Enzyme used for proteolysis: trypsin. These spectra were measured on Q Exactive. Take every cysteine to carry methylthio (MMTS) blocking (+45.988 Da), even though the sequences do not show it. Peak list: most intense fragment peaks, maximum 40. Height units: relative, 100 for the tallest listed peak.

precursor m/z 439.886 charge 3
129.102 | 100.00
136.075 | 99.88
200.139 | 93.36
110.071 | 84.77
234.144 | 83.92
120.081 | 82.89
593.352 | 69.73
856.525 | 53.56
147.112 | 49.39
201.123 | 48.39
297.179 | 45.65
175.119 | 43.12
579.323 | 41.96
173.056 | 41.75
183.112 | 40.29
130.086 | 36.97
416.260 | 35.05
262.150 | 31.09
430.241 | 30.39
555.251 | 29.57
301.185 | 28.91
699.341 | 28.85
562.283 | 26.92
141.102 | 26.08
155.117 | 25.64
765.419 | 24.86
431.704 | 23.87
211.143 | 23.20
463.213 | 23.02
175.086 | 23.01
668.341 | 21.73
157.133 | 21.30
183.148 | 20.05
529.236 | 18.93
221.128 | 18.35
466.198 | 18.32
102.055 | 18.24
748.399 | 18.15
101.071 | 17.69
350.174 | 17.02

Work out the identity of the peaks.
{"imm. H": 110.071, "y1-H2O": 129.102, "y1-NH3": 130.086, "imm. Y": 136.075, "y1": 147.112, "a2": 200.139, "y2": 234.144, "y6 2+": 350.174, "y7 2+": 431.704, "y4": 463.213, "internal DLYH": 529.236, "y5": 562.283, "y6": 699.341}

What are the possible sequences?
NIDLYHVNDSK
Confidence in the match: 99%